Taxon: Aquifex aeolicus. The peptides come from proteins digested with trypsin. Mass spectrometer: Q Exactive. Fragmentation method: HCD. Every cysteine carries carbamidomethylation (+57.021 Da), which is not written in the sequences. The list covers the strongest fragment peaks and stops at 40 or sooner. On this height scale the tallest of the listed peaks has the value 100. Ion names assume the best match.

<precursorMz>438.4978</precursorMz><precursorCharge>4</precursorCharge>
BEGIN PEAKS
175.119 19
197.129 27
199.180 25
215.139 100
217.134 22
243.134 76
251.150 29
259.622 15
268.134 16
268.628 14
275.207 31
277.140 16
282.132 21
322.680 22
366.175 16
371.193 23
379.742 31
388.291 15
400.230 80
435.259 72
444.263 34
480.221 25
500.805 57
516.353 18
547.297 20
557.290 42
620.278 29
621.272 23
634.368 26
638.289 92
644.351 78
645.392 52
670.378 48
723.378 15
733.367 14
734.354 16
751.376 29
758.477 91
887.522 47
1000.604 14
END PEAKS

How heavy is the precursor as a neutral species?
It is 1749.962 Da, since (m/z − 1.00728) × 4 gives that value.

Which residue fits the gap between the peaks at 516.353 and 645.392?
The residue mass of glutamate (E) is 129.043, which matches the gap of 129.039.

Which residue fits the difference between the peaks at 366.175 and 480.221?
Delta = 114.046; match: asparagine (N) (residue mass 114.043).

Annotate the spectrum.
internal LE-CO at 215.139, internal LE at 243.134, b2+ at 251.150, y2+ at 275.207, b5-H2O++ at 282.132, b3+ at 366.175, internal LEQ at 371.193, y6++ at 379.742, y3+ at 388.291, y7-H2O++ at 435.259, y7++ at 444.263, b4+ at 480.221, y8++ at 500.805, y4+ at 516.353, b6-H2O+ at 620.278, b6+ at 638.289, y5+ at 645.392, a7+ at 723.378, b7-H2O+ at 733.367, b7-NH3+ at 734.354, b7+ at 751.376, y6+ at 758.477, y7+ at 887.522, y8+ at 1000.604

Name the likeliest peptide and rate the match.
IHDNTGLLELEQIKK
Confidence in the match: 99%

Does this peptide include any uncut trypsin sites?
1, C-terminal to K14.

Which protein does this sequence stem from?
Bacteriocin (aq_1760, O67639), residues 198 to 212.